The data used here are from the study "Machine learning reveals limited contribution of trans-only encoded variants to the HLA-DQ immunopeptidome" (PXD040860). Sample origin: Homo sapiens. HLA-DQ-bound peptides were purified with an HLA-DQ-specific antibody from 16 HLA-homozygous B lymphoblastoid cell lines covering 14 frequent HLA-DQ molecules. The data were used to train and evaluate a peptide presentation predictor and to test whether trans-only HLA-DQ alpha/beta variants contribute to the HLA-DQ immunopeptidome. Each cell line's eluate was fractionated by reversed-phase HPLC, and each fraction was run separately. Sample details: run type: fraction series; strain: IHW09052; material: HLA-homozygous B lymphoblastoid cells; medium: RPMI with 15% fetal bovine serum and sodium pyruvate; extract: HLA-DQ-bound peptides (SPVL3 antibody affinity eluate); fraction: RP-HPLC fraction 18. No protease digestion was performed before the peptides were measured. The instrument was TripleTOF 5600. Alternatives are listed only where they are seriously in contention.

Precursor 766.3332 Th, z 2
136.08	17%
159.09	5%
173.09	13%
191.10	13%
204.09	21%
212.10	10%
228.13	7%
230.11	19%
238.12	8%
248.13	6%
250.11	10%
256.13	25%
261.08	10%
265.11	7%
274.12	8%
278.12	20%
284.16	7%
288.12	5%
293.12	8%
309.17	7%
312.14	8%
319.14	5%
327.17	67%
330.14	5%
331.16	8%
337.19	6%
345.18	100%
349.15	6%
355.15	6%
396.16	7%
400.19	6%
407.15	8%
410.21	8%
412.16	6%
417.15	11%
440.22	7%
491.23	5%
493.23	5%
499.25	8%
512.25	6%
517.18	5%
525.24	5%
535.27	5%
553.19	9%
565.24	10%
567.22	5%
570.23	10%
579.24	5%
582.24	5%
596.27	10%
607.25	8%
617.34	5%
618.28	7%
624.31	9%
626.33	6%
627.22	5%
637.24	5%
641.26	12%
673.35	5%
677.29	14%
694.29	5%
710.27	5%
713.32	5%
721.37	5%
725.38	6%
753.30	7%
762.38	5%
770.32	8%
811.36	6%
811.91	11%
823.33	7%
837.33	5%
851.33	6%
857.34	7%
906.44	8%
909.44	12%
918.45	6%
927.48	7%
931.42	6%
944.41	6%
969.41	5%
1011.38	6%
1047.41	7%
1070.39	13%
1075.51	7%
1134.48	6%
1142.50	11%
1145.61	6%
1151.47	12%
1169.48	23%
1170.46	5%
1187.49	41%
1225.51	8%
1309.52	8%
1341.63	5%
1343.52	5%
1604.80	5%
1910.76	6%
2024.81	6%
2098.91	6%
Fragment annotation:
y2 +TA: 191.10
y3 +G: 248.13
y4 +P: 345.18
y9: 762.38
b2 +YN: 278.12
b4 +YE: 570.23
b5 +A: 641.26
b6 +E: 770.32
b7 +S: 857.34
b11: 1187.49
y2-H2O: 173.09
y3-H2O: 230.11
y4-H2O: 327.17
y11-H2O: 944.41
b2-NH3: 261.08
b4-NH3: 553.19
b6-NH3: 753.30
b10-H2O: 1070.39
b11-H2O: 1169.48
b11-NH3: 1170.46
a2: 250.11
internal-PGT-H2O: 238.12
internal-PGT: 256.13
internal-AES: 288.12
internal-YE: 293.12
internal-EAE: 330.14
Y immonium: 136.08
Candidate: YNYEAESSSGVPGTA - 0.99
PTMs: none; Formula: C65H94N16O27; Calculated mass: 1530.6474 Da; Intensity explained: 48%; Backbone bonds with an ion: 8 of 14; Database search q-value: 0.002